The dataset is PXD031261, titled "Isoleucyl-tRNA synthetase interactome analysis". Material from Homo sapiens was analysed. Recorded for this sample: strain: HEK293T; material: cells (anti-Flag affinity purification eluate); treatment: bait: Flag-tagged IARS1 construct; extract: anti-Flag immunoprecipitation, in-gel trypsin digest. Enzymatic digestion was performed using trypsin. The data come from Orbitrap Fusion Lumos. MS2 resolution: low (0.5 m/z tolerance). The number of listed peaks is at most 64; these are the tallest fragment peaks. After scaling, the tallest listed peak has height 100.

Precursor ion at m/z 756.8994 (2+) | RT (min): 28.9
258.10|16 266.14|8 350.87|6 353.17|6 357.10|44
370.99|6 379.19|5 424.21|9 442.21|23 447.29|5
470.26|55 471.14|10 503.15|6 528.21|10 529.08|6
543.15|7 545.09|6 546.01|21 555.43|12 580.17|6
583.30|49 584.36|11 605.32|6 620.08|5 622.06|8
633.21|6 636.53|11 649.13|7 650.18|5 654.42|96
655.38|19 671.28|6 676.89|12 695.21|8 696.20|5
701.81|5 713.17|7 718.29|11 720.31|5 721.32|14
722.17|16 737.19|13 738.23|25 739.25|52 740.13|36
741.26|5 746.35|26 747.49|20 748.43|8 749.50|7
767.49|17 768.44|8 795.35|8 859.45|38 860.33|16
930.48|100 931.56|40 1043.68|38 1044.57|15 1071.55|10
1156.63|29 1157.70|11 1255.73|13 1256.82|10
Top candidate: PC[Carbamidomethyl]VLIYIPDGHTK
Posterior probability: 99%
Lower-ranked matches: none found
Modifications: carbamidomethylation on C2
Calculated monoisotopic mass: 1511.7806 Da
Cleavages seen: 7 of 12
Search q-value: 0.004
Taxon: Homo sapiens
Cleavage: one end was not made by the enzyme
Order not fixed by the main ion series: P1-C2, P8-D9, G10-K13
Interpreted peaks: 258.10 -> b2, 357.10 -> b3, 424.21 -> y4-H2O, 442.21 -> y4, 470.26 -> b4, 471.14 -> b4 isotope, 555.43 -> a5, 583.30 -> b5, 584.36 -> b5 isotope, 654.42 -> y6, 655.38 -> y6 isotope, 746.35 -> b6, 767.49 -> y7, 768.44 -> y7 isotope, 859.45 -> b7, 860.33 -> b7 isotope, 930.48 -> y8, 931.56 -> y8 isotope, 1043.68 -> y9, 1044.57 -> y9 isotope, 1071.55 -> b9, 1156.63 -> y10, 1157.70 -> y10 isotope, 1255.73 -> y11, 1256.82 -> y11 isotope